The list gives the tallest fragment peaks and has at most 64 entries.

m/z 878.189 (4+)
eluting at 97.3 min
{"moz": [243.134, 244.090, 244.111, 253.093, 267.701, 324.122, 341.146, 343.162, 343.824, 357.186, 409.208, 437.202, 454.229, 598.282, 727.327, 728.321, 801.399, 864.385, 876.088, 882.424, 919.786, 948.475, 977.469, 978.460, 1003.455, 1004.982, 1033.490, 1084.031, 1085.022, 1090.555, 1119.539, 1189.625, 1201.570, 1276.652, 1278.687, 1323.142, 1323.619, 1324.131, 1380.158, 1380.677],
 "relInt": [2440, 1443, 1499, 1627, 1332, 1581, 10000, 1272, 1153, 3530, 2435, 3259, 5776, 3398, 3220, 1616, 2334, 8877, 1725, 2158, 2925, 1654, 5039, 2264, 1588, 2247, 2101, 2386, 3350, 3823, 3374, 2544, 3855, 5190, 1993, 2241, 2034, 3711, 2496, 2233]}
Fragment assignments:
243.13  int EL
244.09  int NE
253.09  int HD
341.15  int PNE
454.23  int PNEL
598.28  y(4)
727.33  y(5)
864.39  y(6)
919.79  y(23)(3+)
977.47  y(7)
1004.98  y(16)(2+)
1033.49  y(17)(2+)
1084.03  y(18)(2+)
1090.56  y(8)
1119.54  y(19)(2+)
1189.63  y(9)
1201.57  b(22)-18(2+)
1276.65  y(10)
Call: VSPNELILGWYATGHDITEHSVLIHEYYSR[Label:13C(6)15N(4)]
Probability: 0.90
Modifications: a heavy SILAC label on R30
Elemental formula: C154[13C]6H235N37[15N]4O48
Monoisotopic mass: 3508.7291 Da
Share of listed intensity explained: 60%
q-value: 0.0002
Protein match: Eukaryotic translation initiation factor 3 subunit F (EIF3F, O00303)
Location: 163-192
Protein's organism: Homo sapiens
Neutral mass: 3508.727 Da

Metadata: The material is from Homo sapiens. The sample: strain: HEK293; material: cells; extract: streptavidin pulldown; silac mix: light naive cells vs heavy SBP-tagged eIF4A1-expressing cells. Cleaved with trypsin. Source instrument: Q Exactive.